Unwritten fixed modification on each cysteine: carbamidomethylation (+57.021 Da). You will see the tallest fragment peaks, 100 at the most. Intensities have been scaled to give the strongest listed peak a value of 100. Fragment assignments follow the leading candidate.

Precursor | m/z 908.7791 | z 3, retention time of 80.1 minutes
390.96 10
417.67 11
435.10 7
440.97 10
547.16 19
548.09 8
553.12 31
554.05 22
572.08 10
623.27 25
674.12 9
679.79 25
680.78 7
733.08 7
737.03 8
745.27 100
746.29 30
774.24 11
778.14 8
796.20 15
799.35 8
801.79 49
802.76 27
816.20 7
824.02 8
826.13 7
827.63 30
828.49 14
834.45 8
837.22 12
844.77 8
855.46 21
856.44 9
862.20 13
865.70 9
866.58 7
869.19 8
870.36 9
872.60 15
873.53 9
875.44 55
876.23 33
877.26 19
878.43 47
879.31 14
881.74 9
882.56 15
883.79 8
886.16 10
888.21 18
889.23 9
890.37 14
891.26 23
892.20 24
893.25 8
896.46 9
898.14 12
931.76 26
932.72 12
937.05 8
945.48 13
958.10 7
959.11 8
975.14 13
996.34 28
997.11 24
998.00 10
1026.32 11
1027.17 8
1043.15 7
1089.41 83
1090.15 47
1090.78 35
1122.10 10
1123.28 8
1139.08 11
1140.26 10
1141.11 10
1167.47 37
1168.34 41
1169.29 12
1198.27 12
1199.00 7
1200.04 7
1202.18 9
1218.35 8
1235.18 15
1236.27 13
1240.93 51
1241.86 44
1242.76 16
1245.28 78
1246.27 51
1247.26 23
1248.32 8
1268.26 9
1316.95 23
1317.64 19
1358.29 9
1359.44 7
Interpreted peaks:
mz,ion
553.12,y(5)
834.45,y(8)
745.27,y(15) 2+
801.79,y(16) 2+
875.44,y(17) 2+
1089.41,y(20) 2+
1139.08,y(21) 2+
1167.47,y(22) 2+
1240.93,y(23) 2+
547.16,b(5)
937.05,b(17)-H2O 2+
548.09,b(5) isotope
First choice: NEFGVWEIFLPNNADGSPAIPHGSR [0.99]
Mods: none
Calculated monoisotopic mass: 2723.3092 Da
Bonds covered: 9 of 24
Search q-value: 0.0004
Neutral mass: 2723.315 Da

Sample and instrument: Digest: trypsin. Fragmentation method: CID. Fragment m/z values are accurate only to about 0.5.